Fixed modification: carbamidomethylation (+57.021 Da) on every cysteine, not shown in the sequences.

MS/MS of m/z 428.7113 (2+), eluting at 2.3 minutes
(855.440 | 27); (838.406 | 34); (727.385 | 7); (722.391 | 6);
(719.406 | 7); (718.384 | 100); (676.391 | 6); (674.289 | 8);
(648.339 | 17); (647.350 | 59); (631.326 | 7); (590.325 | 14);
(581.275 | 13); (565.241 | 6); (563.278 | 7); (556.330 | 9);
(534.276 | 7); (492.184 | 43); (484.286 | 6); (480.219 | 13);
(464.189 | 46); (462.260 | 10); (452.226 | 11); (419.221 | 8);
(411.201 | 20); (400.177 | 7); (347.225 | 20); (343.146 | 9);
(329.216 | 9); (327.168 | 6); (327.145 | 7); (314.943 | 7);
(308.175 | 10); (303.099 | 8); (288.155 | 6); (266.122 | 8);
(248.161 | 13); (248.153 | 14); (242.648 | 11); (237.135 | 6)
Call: EGDAHVTK [high, 99%]
Formula: C35H57N11O14
Theoretical neutral mass: 855.4086 Da
Explained intensity: 18%
Bond coverage: 4 of 7
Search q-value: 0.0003
Neutral mass: 855.408 Da
Peak labels:
(855.440 | 27) ?; (838.406 | 34) ?; (727.385 | 7) y7; (722.391 | 6) ?;
(719.406 | 7) ?; (718.384 | 100) ?; (676.391 | 6) ?; (674.289 | 8) ?;
(648.339 | 17) ?; (647.350 | 59) ?; (631.326 | 7) ?; (590.325 | 14) ?;
(581.275 | 13) ?; (565.241 | 6) ?; (563.278 | 7) ?; (556.330 | 9) ?;
(534.276 | 7) ?; (492.184 | 43) b5-18; (484.286 | 6) y4; (480.219 | 13) ?;
(464.189 | 46) ?; (462.260 | 10) ?; (452.226 | 11) ?; (419.221 | 8) ?;
(411.201 | 20) ?; (400.177 | 7) ?; (347.225 | 20) y3; (343.146 | 9) ?;
(329.216 | 9) y3-18; (327.168 | 6) y6-17(2+); (327.145 | 7) ?; (314.943 | 7) ?;
(308.175 | 10) ?; (303.099 | 8) ?; (288.155 | 6) ?; (266.122 | 8) ?;
(248.161 | 13) y2; (248.153 | 14) ?; (242.648 | 11) y4(2+); (237.135 | 6) ?

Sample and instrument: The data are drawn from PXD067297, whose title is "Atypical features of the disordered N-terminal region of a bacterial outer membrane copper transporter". Sample: Caulobacter vibrioides NA1000. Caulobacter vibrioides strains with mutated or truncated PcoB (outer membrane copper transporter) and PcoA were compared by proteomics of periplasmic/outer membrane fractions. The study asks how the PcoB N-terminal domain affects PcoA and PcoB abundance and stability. The sample: strain: NA1000; medium: PYE. enzyme=trypsin. Measured on timsTOF Pro.